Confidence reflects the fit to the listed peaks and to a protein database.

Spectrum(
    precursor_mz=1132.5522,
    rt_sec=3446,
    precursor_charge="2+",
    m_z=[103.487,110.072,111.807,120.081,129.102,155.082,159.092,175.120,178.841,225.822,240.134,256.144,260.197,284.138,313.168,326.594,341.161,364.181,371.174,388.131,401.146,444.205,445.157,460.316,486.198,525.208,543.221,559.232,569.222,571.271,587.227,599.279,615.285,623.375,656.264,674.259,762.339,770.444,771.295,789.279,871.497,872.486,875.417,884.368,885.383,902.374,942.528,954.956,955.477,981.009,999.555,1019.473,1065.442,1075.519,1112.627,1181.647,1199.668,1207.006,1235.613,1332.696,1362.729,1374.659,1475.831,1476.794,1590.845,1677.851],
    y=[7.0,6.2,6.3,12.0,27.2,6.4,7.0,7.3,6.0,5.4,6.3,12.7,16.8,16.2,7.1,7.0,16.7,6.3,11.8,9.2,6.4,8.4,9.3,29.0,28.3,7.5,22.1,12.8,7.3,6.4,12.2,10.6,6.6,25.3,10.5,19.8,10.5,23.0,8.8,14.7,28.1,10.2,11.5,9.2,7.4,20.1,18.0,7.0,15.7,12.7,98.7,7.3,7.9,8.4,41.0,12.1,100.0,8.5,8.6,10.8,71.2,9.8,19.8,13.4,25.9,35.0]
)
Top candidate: DMGPWSDLYSLGATFYSLLK
Match probability: 0.99
Formula: C106H154N22O31S
Calculated mass: 2263.0871 Da
Precursor mass error: +1.2 ppm
Share of listed intensity explained: 74%
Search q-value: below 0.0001
Protein's organism: Akkermansia muciniphila
Assigned peaks: {"1199.668": "y11", "999.555": "y9", "1362.729": "y12", "1112.627": "y10", "1677.851": "y15", "460.316": "y4", "486.198": "int PWSD", "871.497": "y7", "129.102": "y1-H2O", "1590.845": "y14", "623.375": "y5", "770.444": "y6", "902.374": "b8", "1475.831": "y13", "674.259": "b6", "942.528": "y8", "260.197": "y2", "341.161": "int GPW", "284.138": "int PW", "789.279": "b7", "559.232": "a5", "981.009": "y17^2", "256.144": "int PW-CO", "587.227": "b5", "1181.647": "y11-H2O", "120.081": "imm. F", "371.174": "int PWS", "599.279": "int PWSDL", "884.368": "b8-H2O", "1065.442": "b9", "569.222": "b5-H2O", "159.092": "imm. W", "401.146": "b4", "155.082": "int GP"}

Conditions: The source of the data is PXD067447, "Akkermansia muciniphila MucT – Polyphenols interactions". The specimen is from Akkermansia muciniphila ATCC BAA-835. Experimental condition: strain: MucT (ATCC BAA-835); material: cells; medium: basal medium; treatment: vehicle control; time: 12 h. The peptides come from proteins digested with trypsin. Instrument = Orbitrap Exploris 480; fragmentation = HCD.